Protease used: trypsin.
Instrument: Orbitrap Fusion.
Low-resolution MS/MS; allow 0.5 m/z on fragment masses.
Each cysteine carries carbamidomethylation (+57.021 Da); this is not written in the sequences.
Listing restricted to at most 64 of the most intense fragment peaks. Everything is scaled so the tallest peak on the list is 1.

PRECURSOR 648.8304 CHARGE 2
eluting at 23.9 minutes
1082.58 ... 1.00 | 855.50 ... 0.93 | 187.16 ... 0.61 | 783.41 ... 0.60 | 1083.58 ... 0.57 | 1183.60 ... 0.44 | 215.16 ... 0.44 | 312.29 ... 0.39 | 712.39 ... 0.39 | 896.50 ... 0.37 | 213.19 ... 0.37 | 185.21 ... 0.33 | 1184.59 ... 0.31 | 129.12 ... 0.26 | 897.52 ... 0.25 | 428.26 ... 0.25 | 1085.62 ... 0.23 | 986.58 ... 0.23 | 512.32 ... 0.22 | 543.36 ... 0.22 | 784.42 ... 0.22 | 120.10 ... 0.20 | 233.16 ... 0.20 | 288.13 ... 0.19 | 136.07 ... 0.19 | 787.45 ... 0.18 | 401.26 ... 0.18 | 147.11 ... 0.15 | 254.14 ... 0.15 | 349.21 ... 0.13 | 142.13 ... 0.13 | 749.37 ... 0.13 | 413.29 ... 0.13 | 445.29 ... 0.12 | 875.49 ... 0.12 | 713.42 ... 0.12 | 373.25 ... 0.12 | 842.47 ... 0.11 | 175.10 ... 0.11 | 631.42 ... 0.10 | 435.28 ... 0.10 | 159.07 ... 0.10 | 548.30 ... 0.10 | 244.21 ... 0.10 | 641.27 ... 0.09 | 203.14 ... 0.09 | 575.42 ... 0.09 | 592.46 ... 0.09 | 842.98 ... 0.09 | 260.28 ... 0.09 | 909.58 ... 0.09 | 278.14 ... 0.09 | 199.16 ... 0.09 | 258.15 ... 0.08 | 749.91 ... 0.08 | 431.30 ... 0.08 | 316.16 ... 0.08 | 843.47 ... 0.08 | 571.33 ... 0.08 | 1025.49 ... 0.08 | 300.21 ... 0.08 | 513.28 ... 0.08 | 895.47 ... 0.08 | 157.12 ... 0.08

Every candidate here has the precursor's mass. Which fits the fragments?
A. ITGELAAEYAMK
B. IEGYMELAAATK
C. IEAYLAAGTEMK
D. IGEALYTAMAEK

Option A.

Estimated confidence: 99%
Peak assignments:
129.12 y1-H2O
136.07 Imm-Y
147.11 y1
187.16 a2
215.16 b2
244.21 a3
254.14 b3-H2O
260.28 y2-H2O
278.14 y2
349.21 y3
373.25 a4
401.26 b4
512.32 y4
592.46 y11²⁺
641.27 y5
712.39 y6
713.42 y6 13C
783.41 y7
784.42 y7 13C
896.50 y8
897.52 y8 13C
1025.49 y9
1082.58 y10
1083.58 y10 13C
1183.60 y11
1184.59 y11 13C